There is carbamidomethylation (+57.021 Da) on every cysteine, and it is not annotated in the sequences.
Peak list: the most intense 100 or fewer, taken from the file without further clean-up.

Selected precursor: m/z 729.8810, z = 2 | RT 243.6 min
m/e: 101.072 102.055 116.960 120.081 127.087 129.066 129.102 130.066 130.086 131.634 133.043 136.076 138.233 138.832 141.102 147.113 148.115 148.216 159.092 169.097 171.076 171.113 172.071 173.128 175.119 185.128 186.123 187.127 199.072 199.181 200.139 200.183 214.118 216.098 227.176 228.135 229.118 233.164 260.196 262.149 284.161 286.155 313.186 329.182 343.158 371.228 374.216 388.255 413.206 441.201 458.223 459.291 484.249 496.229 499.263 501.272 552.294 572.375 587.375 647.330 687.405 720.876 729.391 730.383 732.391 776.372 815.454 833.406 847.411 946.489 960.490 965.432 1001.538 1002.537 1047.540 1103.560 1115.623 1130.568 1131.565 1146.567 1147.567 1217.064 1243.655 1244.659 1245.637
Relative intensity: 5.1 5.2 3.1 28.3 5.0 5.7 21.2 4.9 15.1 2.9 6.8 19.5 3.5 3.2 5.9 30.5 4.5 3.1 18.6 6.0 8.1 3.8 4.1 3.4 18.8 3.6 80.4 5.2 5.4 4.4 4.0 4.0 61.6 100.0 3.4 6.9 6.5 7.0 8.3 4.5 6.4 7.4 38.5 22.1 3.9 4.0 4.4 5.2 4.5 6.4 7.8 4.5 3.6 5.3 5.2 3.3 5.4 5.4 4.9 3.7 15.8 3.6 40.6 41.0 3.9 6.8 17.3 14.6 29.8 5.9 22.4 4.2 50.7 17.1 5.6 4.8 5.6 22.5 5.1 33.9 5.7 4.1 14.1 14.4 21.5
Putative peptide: TNLEWQDLAQLK
Match confidence: confident
Next best: none close
Modifications: none
Precursor error: -2.7 ppm
Explained intensity: 40%
Precursor neutral mass: 1457.747 Da
Order not shown by the fragments: T1-N2
Assignments:
b2	216.098
y8	1001.538
int(LAQ)	313.186
y1	147.113
b3	329.182
y1-H2O	129.102
W immonium	159.092
y7	815.454
y8 iso1	1002.537
y6	687.405
y1-NH3	130.086
y10 iso1	1244.659
y10	1243.655
y2	260.196
b4	458.223
b4-NH3	441.201
y5	572.375
b2-NH3	199.072
E immonium	102.055
y3	388.255
Q immonium	101.072
y4	459.291
y1 iso1	148.115
y3-NH3	371.228
parent-H2O²⁺	720.876
y8²⁺	501.272

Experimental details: Organism(s): Trichoplax sp. H2. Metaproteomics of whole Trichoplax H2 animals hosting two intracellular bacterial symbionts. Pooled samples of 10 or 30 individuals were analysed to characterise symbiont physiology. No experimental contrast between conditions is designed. Recorded for this sample: material: whole animals. The digestion used trypsin. Spectra were recorded on Q Exactive using HCD fragmentation.